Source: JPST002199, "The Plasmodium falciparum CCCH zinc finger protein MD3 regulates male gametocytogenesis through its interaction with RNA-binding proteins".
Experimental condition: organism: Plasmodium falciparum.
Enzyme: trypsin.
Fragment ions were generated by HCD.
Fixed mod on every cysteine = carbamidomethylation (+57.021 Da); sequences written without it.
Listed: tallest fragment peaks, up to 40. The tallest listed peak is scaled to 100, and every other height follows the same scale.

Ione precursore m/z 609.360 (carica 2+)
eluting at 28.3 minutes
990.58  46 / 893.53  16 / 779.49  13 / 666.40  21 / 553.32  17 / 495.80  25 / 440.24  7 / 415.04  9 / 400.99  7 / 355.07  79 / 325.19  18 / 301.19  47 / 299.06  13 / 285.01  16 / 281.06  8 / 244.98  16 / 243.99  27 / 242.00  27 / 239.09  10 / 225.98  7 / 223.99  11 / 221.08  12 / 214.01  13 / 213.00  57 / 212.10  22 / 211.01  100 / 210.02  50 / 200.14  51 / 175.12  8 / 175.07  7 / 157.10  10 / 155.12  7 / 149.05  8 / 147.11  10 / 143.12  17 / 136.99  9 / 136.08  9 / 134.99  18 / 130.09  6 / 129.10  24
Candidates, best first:
1. NIPNIIIHQR [99%]
Modifications: none
Monoisotopic mass: 1216.7040 Da
Explained intensity: 25%
Bonds covered: 7 of 9
Precursor neutral mass: 1216.705 Da
Stretches of unproven order: N1-I2, H8-Q9
Labelled peaks:
- 200.14: a2
- 990.58: y8
- 495.80: y8(2+)
- 666.40: y5
- 325.19: b3
- 553.32: y4
- 893.53: y7
- 779.49: y6
- 175.12: y1
- 440.24: y3